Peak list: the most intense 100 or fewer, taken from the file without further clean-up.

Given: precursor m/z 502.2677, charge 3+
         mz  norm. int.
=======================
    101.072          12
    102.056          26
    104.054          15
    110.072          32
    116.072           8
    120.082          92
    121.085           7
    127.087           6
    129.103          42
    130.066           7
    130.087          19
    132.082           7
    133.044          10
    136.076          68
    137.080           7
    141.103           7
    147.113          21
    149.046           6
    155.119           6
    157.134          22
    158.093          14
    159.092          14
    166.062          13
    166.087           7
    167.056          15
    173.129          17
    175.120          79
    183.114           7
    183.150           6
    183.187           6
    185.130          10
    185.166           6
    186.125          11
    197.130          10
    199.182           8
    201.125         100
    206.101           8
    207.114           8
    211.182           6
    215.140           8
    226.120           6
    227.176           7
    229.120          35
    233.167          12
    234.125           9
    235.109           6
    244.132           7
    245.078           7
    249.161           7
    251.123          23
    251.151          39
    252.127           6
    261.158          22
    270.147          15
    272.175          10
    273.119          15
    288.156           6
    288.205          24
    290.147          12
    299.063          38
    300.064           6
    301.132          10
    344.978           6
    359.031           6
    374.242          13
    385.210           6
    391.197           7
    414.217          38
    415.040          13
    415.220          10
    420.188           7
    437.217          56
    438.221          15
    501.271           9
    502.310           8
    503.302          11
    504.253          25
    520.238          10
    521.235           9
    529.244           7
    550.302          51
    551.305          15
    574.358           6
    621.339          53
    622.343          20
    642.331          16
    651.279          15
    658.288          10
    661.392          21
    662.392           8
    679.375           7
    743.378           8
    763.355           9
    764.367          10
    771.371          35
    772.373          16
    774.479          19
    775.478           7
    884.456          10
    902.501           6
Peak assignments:
  175.120 y1
  290.147 y2
  437.217 y3
  550.302 y4
  621.339 y5
  251.151 b2
  414.217 b3
  642.331 b5
  771.371 b6
  884.456 b7
  158.093 y1-NH3
  273.119 y2-NH3
  420.188 y3-NH3
  743.378 a6
  529.244 HYID internal
  102.056 imm E
  110.072 imm H
  120.082 imm F
  136.076 imm Y
  121.085 imm F 13C
  137.080 imm Y 13C
  415.220 b3 13C
  438.221 y3 13C
  551.305 y4 13C
  622.343 y5 13C
  772.373 b6 13C
Possible sequences:
- IHYIDELALFDR | 99%
PTMs: none
Bonds covered: 9 of 11
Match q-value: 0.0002
Residues the ladder does not order: I1-H2, I4-D5

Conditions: The specimen is from Candida albicans. Recorded for this sample: material: isolated mitochondria; extract: FASP trypsin digest. Enzymatic digestion was performed using trypsin. The instrument was LTQ Orbitrap Elite, and the fragmentation method was HCD.